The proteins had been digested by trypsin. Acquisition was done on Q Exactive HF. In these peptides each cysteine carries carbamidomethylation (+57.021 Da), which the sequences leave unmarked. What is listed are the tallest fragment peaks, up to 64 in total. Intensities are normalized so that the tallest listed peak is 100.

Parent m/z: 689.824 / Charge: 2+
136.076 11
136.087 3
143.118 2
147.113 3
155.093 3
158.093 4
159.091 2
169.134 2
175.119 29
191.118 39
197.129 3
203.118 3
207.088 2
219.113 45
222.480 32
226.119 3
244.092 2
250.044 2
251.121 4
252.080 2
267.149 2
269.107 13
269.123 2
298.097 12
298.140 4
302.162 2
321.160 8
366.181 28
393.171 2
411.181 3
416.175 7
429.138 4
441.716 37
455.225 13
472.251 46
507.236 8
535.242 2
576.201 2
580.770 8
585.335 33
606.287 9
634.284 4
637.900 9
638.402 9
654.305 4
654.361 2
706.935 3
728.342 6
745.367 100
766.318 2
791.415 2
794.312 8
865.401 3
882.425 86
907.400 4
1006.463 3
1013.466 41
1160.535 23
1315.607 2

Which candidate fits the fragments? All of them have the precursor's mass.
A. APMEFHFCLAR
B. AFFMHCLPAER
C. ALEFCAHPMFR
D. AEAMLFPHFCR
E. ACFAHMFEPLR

Chosen: B (AFFMHCLPAER).

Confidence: 0.99
Annotated peaks: y6 at 745.367 | y7 at 882.425 | y4 at 472.251 | b2 at 219.113 | y8 at 1013.466 | a2 at 191.118 | y7^2 at 441.716 | y5 at 585.335 | y1 at 175.119 | b3 at 366.181 | y9 at 1160.535 | internal MH at 269.107 | y4-NH3 at 455.225 | internal HC at 298.097 | a5 at 606.287 | b6 at 794.312 | y8^2 at 507.236 | y9^2 at 580.770 | internal FMH at 416.175 | y6-NH3 at 728.342 | internal MHC at 429.138 | b7 at 907.400 | y1-NH3 at 158.093 | y10^2 at 654.305 | internal PAE at 298.140 | b5 at 634.284 | y7-NH3 at 865.401 | internal HCL at 411.181 | a6 at 766.318